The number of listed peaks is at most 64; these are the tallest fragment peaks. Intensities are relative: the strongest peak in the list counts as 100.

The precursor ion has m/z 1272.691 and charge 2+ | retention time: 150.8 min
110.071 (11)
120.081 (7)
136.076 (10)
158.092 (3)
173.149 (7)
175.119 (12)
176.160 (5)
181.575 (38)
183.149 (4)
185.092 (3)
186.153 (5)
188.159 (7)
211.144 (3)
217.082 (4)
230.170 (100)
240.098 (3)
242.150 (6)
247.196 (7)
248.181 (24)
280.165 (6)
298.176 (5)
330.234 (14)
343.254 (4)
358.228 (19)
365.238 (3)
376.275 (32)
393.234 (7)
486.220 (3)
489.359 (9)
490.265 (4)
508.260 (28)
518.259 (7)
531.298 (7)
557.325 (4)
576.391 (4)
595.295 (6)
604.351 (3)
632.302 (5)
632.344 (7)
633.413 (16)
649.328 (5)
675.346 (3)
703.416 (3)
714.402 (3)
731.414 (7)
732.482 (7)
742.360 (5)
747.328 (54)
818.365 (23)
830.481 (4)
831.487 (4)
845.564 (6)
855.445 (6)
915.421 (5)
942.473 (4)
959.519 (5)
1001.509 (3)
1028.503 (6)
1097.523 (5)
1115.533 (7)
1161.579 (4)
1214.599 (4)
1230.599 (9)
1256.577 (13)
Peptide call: [TMT6plex]-QC[Carbamidomethyl]NDAPISVLQEDIVGSLK[TMT6plex]
Match confidence: confident, 99%
Formula: C104[13C]8H188N26[15N]2O36S
Share of listed intensity explained: 53%
Bonds covered: 15 of 18
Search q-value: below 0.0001
Order not fixed by the main ion series: L10-D13
Assigned peaks: 376.275 (y1) | 489.359 (y2) | 576.391 (y3) | 633.413 (y4) | 732.482 (y5) | 845.564 (y6) | 358.228 (b1) | 518.259 (b2) | 632.302 (b3) | 747.328 (b4) | 818.365 (b5) | 915.421 (b6) | 1028.503 (b7) | 1115.533 (b8) | 1214.599 (b9) | 1097.523 (b8-H2O) | 330.234 (a1) | 490.265 (a2) | 280.165 (internal PIS-H2O) | 298.176 (internal PIS) | 486.220 (internal LQED) | 230.170 (whole tag)

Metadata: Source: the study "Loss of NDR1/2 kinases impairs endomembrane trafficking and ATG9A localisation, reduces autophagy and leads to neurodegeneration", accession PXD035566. Taxon: Mus musculus. Conditions of this sample: strain: C57BL/6J background; material: hippocampus; time: postnatal day 20; extract: total proteome (phospho-enrichment flow-through), high-pH reversed-phase fraction; tmt mix: 5 control and 5 Ndr1/2 double knockout hippocampi; fraction: high-pH fraction 4. Proteolysis: trypsin. Spectra from Orbitrap Eclipse, fragmentation method HCD.